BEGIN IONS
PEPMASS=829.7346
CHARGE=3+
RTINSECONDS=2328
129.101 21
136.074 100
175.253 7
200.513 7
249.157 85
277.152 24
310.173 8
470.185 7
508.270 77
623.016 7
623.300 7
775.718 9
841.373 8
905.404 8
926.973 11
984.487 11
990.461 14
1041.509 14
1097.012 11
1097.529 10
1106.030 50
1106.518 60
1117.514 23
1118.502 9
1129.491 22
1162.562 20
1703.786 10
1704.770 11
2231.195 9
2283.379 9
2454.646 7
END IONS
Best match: YLEDDIRPDIKDDIYDPTYK
Posterior probability: 90%
Mods: none
Molecular formula: C112H167N25O39
Monoisotopic mass: 2486.1853 Da
Bonds covered: 8 of 19
Source protein: Stearoyl-CoA desaturase (SCD, O00767)
Protein positions: 41-60
Taxon: Homo sapiens
Measured neutral mass: 2486.182 Da
Matched peaks: 129.101 = y1-H2O, 136.074 = immonium Y, 249.157 = a2, 277.152 = b2, 310.173 = y2, 508.270 = y4, 623.300 = y5, 984.487 = b8-H2O, 990.461 = b16^2, 1041.509 = y17^2, 1097.012 = y18-H2O^2, 1097.529 = y18-NH3^2, 1106.030 = y18^2, 1117.514 = b9, 1129.491 = y9, 1162.562 = y19^2

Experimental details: Protease used: trypsin. For these measurements the instrument was Orbitrap Exploris 480 and fragmentation was done by HCD.